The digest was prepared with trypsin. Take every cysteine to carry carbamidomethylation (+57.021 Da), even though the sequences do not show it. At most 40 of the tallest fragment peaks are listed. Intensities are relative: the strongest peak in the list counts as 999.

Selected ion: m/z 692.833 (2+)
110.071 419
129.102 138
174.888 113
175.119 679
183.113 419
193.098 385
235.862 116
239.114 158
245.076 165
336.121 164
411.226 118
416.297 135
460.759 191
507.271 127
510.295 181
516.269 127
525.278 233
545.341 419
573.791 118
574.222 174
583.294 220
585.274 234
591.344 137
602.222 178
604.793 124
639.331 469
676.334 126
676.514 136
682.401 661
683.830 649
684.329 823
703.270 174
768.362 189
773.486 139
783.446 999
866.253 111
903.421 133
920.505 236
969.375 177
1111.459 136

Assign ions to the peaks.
{"y1 +R": 175.119, "y3 +LK": 416.297, "y4 +E": 545.341, "y5 +H": 682.401, "y6 +T": 783.446, "y7 +H": 920.505, "y7²⁺": 460.759, "y8²⁺ +E": 525.278, "b3 +GYD": 336.121, "b5 +EH": 602.222, "b6 +T": 703.270, "b8 +HE": 969.375, "y8-H2O²⁺": 516.269, "y9-H2O²⁺": 573.791, "a2": 193.098, "parent-H2O²⁺": 683.830, "parent-NH3²⁺": 684.329, "internal HT": 239.114, "internal DE": 245.076, "immonium H": 110.071}

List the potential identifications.
GYDEHTHELKR (almost certain, 99%)

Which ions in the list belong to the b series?
b3, b5, b6 and b8.